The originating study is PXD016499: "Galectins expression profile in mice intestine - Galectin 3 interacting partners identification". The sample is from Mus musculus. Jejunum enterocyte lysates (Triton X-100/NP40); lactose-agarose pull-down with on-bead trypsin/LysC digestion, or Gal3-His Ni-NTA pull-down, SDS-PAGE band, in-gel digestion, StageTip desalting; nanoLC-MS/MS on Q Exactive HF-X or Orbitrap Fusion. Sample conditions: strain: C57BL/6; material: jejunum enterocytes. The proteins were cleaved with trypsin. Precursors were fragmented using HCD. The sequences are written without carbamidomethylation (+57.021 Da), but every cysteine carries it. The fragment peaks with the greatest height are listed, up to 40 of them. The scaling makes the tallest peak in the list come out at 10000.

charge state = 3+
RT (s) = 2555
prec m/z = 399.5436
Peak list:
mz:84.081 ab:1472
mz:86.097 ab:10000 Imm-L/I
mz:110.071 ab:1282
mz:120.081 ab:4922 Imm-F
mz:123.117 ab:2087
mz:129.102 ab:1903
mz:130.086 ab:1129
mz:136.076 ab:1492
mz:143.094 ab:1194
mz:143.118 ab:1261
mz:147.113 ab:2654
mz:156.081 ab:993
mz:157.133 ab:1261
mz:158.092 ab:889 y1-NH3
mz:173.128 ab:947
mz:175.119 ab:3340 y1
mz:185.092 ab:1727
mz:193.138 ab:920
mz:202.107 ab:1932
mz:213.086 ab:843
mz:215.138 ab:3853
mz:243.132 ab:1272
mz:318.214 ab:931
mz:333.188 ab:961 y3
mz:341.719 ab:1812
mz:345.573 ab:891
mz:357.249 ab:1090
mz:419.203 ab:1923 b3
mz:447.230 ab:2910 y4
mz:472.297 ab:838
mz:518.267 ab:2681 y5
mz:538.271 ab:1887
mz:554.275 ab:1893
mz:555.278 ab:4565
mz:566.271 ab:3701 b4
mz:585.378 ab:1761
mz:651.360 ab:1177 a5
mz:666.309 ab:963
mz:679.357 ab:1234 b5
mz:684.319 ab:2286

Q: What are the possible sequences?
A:
1. RDFFLANASR (near certain, 99%)